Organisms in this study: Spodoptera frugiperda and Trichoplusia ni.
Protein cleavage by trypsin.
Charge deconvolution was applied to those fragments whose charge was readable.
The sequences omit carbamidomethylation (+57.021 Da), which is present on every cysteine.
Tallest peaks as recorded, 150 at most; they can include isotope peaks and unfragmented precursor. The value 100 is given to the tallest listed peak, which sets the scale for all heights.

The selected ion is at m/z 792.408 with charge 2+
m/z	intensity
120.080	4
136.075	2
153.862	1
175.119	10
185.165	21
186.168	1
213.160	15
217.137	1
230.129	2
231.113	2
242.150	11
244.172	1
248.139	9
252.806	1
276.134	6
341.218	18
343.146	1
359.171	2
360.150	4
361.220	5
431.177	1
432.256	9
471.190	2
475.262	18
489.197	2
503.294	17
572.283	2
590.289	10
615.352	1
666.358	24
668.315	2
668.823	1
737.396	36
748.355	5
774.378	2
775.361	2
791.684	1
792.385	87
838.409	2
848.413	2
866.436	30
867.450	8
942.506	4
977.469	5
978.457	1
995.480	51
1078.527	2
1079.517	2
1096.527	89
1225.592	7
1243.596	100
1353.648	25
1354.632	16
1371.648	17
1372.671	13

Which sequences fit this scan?
VLQFTEEAYAASVR
Confidence in the match: almost certain
Lower-ranked matches: nothing close

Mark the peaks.
120.080 = immonium F; 136.075 = immonium Y; 175.119 = y1; 185.165 = a2; 186.168 = a2 iso1; 213.160 = b2; 242.150 = internal LQ; 248.139 = internal QF-28; 276.134 = internal QF; 341.218 = b3; 361.220 = y3; 431.177 = internal TEEA; 432.256 = y4; 503.294 = y5; 666.358 = y6; 737.396 = y7; 866.436 = y8; 977.469 = y9-18; 978.457 = y9-17; 995.480 = y9; 1096.527 = y10; 1225.592 = y11-18; 1243.596 = y11; 1353.648 = y12-18; 1354.632 = y12-17; 1371.648 = y12

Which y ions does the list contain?
y1, y3, y4, y5, y6, y7, y8, y9, y10, y11 and y12.

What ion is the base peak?
The ion at m/z 1243.596 is y11, corresponding to the last 11 residues (FTEEAYAASVR), charge 1+.

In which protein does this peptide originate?
Nesprin-1-like isoform X1 (LOC113497210, A0A7E5VVT2, Trichoplusia ni), residues 15286 to 15299.

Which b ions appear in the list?
b2 and b3.